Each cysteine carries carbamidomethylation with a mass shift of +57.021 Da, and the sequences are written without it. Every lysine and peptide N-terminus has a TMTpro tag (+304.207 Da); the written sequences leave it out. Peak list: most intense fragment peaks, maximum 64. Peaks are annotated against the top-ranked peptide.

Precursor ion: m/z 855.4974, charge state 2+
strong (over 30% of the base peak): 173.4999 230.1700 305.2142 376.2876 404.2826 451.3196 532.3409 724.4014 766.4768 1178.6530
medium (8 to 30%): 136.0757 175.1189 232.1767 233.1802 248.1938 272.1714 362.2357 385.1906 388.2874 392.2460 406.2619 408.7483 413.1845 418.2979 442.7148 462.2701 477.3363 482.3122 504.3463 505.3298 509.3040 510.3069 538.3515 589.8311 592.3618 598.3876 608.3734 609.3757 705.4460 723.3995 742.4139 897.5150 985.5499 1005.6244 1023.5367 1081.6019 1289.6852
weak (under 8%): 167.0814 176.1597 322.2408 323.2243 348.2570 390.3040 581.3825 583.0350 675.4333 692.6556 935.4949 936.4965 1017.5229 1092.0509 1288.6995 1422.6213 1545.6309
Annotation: 451.32 y1+ +K, 598.39 y2+ +F, 766.48 y4+ +PA, 897.52 y5+ +M, 1081.60 y7+ +PS, 1178.65 y8+ +P, 589.83 y8++, 404.28 b1+ +V, 532.34 b2+ +Q, 1288.70 y9-H2O+, 1289.69 y9-NH3+, 376.29 a1+, 504.35 a2+, 413.18 internal PPSM, 305.21 whole tag
Interpretation: VQPPSMPAFK
Reliability: 99%
Modifications: only the fixed ones; Theoretical neutral mass: 1708.9831 Da; Precursor error: -1.7 ppm; Intensity explained: 47%; Bond coverage: 7 of 9; From protein: Agrin (Agrn, P25304); Position in protein: 1260-1269; Organism: Rattus norvegicus; Neutral mass: 1708.980 Da

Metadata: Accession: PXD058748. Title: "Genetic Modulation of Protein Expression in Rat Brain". The sample is from Rattus norvegicus. The sample: material: whole brain. The proteins were cleaved with trypsin. These are HCD spectra acquired on Orbitrap Fusion.